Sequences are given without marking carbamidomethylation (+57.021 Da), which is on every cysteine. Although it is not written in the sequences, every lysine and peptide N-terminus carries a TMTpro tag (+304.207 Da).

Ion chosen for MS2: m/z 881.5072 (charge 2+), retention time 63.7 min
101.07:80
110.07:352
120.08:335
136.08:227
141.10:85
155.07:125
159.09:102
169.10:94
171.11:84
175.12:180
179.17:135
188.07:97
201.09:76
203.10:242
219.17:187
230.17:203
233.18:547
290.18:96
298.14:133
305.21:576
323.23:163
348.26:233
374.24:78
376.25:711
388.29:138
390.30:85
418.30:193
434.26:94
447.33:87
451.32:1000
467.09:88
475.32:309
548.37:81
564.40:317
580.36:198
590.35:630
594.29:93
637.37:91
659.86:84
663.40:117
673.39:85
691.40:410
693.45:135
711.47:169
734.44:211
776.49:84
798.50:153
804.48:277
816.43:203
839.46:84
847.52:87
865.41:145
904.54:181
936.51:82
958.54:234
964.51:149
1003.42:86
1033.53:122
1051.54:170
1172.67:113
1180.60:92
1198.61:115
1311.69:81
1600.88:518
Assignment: AVDTICSFLK
Match confidence: confident
Other contenders: none in contention
Modified residues: only the fixed ones
Elemental formula: C67[13C]14H134N14[15N]4O22S
Precursor error: +0.4 ppm
Explained intensity: 52%
Bonds covered: 9 of 9
Species: Homo sapiens
Precursor neutral mass: 1761.000 Da
Peak identities: 120.08 immonium F, 305.21 intact tag, 348.26 a1, 376.25 b1, 447.33 a2, 451.32 y1, 475.32 b2, 564.40 y2, 590.35 b3, 663.40 a4, 673.39 b4-H2O, 691.40 b4, 711.47 y3, 776.49 a5, 798.50 y4, 804.48 b5, 936.51 a6, 958.54 y5, 964.51 b6, 1033.53 b7-H2O, 1051.54 b7, 1172.67 y7, 1180.60 b8-H2O, 1198.61 b8, 1311.69 b9

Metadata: The sample under study is from Homo sapiens. Sample conditions: strain: PC3; fraction: 17. Digestion was done with trypsin. Fragmentation by HCD; spectra measured on Q Exactive.